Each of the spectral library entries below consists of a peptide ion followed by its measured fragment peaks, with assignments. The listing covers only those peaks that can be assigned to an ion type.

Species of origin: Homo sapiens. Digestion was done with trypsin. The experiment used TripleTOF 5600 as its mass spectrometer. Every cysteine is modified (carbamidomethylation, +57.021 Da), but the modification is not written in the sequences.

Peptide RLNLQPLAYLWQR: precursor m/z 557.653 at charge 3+
[86.095,8104] "L/I immonium"
[303.183,5695] "y2"
[353.210,6204] "b6-NH3 2+"
[497.313,5695] "b4"
[602.350,7590] "y4"
[765.414,9999] "y5"
[836.429,5695] "y6"
[949.523,3795] "y7"
[1046.582,5695] "y8"
Est. probability: 0.99

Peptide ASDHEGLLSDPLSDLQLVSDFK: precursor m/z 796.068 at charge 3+
[86.098,4462] "L/I immonium"
[120.079,1992] "F immonium"
[298.178,2099] "int. PLS"
[496.242,3984] "y4"
[595.307,3984] "y5"
[597.228,1992] "b6"
[708.396,4489] "y6"
[710.298,5112] "b7"
[823.381,1999] "b8"
[836.459,2910] "y7"
[910.438,3803] "b9"
[932.497,1593] "y8-NH3"
[949.542,1593] "y8"
[1025.471,9999] "b10"
[1064.582,2497] "y9"
[1151.574,6025] "y10"
[1235.589,1593] "b12"
Est. probability: 0.99

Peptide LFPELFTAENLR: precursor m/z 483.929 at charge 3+
[86.096,2597] "L/I immonium"
[120.079,5576] "F immonium"
[175.119,2129] "y1"
[233.166,8598] "a2"
[261.160,5620] "b2"
[469.242,1391] "b4-H2O"
[487.257,2676] "b4"
[531.281,6010] "y4"
[586.306,3833] "y10-H2O 2+"
[595.316,5107] "y10 2+"
[600.335,1703] "b5"
[602.320,9027] "y5"
[703.373,9999] "y6"
[747.415,2571] "b6"
[830.457,1277] "b7-H2O"
[848.467,1285] "b7"
[850.445,4257] "y7"
[945.509,3833] "y8-H2O"
[963.512,3225] "y8"
[1074.539,851] "y9-H2O"
[1092.588,1710] "y9"
Est. probability: 0.99